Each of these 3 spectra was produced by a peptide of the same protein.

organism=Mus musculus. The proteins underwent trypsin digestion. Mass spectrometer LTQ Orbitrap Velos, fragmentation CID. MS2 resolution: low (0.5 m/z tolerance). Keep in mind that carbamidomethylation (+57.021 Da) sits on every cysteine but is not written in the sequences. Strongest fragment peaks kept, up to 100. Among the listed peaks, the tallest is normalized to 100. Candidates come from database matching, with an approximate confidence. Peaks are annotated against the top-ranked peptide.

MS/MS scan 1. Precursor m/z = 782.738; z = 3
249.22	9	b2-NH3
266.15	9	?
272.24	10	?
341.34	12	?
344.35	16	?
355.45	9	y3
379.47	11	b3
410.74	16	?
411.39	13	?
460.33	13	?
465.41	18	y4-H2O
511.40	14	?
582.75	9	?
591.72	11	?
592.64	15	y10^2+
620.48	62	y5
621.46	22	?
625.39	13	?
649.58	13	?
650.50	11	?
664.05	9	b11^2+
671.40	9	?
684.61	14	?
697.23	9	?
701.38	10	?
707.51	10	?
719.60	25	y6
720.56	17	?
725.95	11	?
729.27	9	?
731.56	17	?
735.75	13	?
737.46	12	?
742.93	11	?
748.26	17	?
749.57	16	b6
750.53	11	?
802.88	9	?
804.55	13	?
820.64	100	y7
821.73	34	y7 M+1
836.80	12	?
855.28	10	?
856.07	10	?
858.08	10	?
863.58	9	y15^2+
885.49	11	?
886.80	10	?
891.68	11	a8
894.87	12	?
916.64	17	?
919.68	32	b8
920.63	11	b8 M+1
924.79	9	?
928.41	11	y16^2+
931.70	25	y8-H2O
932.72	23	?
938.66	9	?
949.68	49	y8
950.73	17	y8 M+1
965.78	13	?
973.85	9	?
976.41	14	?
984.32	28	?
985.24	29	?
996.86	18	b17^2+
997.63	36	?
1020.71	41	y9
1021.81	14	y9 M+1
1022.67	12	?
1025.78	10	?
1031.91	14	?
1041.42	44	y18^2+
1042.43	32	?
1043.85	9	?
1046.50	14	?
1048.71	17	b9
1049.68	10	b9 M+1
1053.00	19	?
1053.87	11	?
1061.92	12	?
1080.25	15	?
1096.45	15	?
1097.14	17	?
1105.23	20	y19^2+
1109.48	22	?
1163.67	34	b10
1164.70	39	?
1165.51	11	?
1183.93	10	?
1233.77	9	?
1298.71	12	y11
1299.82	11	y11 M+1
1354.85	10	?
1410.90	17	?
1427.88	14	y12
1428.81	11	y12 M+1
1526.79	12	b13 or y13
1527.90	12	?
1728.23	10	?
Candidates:
#1 HQILEQAVEDYAETVHQLSK[Label:13C(6)15N(2)] | high, 99%

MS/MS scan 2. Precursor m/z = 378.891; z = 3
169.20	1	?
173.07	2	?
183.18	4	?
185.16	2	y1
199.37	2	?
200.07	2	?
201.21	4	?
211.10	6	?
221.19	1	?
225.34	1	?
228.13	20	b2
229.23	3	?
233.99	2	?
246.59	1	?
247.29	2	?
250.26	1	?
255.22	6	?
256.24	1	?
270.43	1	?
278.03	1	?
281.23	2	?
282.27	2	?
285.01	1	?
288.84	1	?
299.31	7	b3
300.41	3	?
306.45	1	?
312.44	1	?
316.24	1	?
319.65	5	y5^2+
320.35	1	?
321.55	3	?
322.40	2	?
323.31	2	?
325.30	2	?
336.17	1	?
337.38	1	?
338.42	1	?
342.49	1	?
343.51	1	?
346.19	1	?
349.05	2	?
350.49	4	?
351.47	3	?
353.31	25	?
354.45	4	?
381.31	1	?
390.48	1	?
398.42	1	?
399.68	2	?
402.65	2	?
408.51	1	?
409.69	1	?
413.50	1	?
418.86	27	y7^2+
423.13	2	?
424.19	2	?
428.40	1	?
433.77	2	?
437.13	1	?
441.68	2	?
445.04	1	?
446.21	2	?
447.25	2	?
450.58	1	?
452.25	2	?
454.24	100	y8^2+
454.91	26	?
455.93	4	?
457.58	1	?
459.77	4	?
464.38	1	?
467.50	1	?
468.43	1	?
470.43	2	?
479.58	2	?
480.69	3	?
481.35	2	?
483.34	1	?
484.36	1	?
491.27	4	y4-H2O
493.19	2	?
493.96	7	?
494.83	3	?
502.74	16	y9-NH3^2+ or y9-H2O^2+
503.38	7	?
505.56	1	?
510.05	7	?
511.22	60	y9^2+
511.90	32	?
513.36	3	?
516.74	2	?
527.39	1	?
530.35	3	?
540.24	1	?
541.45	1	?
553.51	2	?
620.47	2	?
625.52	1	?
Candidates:
#1 INAVVETGR[Label:13C(6)15N(4)]R[Label:13C(6)15N(4)] | high, 99%

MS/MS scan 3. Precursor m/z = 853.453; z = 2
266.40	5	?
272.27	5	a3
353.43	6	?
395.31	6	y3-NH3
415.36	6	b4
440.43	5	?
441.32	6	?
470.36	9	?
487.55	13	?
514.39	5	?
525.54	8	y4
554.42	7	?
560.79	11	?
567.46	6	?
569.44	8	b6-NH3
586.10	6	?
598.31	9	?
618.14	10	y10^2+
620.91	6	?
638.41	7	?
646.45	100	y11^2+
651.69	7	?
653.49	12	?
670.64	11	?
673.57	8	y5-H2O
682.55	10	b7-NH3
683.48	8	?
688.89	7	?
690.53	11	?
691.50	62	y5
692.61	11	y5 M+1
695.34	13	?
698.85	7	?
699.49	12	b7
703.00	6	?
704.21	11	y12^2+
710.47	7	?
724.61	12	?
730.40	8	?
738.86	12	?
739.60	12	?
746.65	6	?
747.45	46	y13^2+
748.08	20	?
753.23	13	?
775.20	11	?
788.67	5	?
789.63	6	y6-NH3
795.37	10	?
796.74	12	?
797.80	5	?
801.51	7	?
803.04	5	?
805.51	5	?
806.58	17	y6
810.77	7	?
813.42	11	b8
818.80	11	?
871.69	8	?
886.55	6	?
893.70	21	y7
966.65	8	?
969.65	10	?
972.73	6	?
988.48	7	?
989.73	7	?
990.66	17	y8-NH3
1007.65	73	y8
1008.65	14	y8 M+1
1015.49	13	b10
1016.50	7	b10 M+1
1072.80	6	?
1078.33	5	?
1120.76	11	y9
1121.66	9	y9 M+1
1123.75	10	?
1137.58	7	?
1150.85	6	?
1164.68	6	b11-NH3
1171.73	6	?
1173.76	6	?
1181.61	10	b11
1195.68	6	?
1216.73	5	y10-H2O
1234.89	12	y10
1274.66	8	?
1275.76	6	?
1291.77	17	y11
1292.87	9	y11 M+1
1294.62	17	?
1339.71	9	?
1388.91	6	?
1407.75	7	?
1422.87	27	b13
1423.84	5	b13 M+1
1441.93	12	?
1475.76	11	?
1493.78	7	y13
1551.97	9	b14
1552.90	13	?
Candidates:
#1 LVSDGNINSDR[Label:13C(6)15N(4)]IQEK[Label:13C(6)15N(2)] | high, 99%

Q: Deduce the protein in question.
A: Spectrin beta chain, non-erythrocytic 1 (Sptbn1, Q62261).